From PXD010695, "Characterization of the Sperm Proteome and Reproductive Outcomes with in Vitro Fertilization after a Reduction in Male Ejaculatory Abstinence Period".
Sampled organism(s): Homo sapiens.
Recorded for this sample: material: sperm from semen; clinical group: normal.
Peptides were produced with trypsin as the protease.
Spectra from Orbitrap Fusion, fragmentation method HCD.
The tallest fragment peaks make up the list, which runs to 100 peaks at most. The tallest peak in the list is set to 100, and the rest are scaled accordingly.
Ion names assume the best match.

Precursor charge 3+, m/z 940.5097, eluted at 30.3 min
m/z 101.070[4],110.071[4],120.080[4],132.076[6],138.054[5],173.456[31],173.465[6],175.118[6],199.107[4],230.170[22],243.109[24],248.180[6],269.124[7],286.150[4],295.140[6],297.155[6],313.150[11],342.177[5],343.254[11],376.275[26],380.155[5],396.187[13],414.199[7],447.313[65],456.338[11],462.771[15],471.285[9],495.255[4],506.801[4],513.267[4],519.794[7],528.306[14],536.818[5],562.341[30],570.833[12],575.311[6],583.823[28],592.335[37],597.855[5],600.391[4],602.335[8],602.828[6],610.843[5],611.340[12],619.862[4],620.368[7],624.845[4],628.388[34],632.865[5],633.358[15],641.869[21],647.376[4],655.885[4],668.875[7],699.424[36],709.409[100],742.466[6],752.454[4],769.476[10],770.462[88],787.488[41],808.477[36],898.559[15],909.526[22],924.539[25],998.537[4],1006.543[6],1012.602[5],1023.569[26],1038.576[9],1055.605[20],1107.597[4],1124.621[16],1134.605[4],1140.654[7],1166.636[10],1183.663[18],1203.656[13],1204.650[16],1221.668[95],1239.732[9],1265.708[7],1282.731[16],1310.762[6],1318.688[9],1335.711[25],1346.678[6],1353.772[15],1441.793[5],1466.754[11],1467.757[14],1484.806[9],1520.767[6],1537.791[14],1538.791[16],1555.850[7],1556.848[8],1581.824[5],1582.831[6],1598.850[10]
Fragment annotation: 376.275 = y1 +K[TMT6plex]; 447.313 = y2 +A; 562.341 = y3 +D; 709.409 = y4 +F; 808.477 = y5 +V; 909.526 = y6 +T; 1023.569 = y7 +N; 624.845 = y9(2+) +PQ; 898.559 = b7; 1012.602 = b8 +N; 506.801 = b8(2+); 1140.654 = b9 +Q; 570.833 = b9(2+); 1239.732 = b10 +V; 620.368 = b10(2+); 1310.762 = b11 +A; 655.885 = b11(2+); 1134.605 = y8-NH3; 1166.636 = y17-H2O(2+); 647.376 = b11-NH3(2+); 342.177 = int. NQV; 101.070 = Imm-Q; 120.080 = Imm-F; 230.170 = tag ion
Peptide call: LIGDAAK[TMT6plex]NQVAM[Oxidation]NPQNTVFDAK[TMT6plex]
Probability correct: 0.90
Runners-up: LIGDAAK[TMT6plex]NQVAMNP[Oxidation]QNTVFDAK[TMT6plex] (0.05)
Mods: a TMT 6/10/11-plex tag on K7, oxidation on M12 and a TMT 6/10/11-plex tag on K22
Elemental formula: C117[13C]8H205N31[15N]2O38S
Theoretical neutral mass: 2818.5053 Da
Error: +0.7 ppm
Intensity explained: 30%
Bond coverage: 13 of 21
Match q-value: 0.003
Protein: Heat shock 70 kDa protein 1-like (HSPA1L, P34931)
Position in protein: 52-73
Taxon: Homo sapiens
Measured neutral mass: 2818.507 Da